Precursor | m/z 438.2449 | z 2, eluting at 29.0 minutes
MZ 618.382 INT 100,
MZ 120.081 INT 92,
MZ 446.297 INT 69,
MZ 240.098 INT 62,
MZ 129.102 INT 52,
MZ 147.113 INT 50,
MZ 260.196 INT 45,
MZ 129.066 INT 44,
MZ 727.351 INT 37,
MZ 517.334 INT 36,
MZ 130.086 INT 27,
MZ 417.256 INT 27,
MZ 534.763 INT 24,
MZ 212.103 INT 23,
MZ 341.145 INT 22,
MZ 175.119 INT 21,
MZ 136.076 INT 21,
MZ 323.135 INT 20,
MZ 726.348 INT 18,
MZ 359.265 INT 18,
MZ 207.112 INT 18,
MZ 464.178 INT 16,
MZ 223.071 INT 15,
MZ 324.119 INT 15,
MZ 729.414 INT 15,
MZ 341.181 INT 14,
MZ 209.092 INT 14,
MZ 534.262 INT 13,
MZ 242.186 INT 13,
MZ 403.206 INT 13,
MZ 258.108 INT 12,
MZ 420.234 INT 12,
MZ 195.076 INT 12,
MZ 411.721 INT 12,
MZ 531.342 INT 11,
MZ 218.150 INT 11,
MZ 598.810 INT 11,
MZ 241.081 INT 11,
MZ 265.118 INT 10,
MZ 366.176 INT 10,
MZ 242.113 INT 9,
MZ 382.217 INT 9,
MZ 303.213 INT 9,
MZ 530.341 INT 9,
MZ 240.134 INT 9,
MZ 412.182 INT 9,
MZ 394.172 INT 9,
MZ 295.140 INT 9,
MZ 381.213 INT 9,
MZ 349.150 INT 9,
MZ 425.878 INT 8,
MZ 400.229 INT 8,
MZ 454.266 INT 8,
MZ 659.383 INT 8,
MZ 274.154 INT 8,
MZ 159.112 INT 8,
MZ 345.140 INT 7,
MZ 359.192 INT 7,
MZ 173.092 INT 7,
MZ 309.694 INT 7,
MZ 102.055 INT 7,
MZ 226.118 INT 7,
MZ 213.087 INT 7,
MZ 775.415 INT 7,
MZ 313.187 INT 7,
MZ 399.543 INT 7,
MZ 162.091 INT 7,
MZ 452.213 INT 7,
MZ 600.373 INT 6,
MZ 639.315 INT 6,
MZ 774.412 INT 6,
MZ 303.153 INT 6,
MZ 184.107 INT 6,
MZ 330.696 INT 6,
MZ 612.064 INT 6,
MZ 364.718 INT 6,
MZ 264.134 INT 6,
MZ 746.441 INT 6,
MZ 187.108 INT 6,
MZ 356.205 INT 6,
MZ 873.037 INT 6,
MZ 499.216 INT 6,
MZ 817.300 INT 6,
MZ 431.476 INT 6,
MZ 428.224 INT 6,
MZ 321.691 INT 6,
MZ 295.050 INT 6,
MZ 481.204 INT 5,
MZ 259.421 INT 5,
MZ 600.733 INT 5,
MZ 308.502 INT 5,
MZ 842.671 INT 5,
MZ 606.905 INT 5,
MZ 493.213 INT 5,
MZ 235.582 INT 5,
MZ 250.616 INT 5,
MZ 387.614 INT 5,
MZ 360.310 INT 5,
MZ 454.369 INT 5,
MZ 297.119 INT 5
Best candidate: EQTASVLK, 0.99
Molecular formula: C37H66N10O14
Observed mass: 874.475 Da
Peak annotations: a1 at 102.055 | y1-H2O at 129.102 | y1-NH3 at 130.086 | y1 at 147.113 | b2-H2O at 240.098 | b2-NH3 at 241.081 | y2-H2O at 242.186 | b2 at 258.108 | y2 at 260.196 | y6(2+) at 309.694 | b3-H2O at 341.145 | internal-TASV at 359.192 | y3 at 359.265 | y7-H2O(2+) at 364.718 | b4-H2O at 412.182 | y4 at 446.297 | b5-H2O at 499.216 | y5 at 517.334 | y6-H2O at 600.373 | y6 at 618.382 | y7-NH3 at 729.414 | y7 at 746.441

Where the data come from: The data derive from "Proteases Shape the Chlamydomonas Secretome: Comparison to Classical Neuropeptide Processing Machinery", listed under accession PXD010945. The biological material was derived from Chlamydomonas reinhardtii. The sample: material: soluble secretome of mating gametes; extract: SDS-PAGE gel slice, tryptic digest. Protein cleavage by trypsin. Spectra were acquired on Orbitrap Fusion.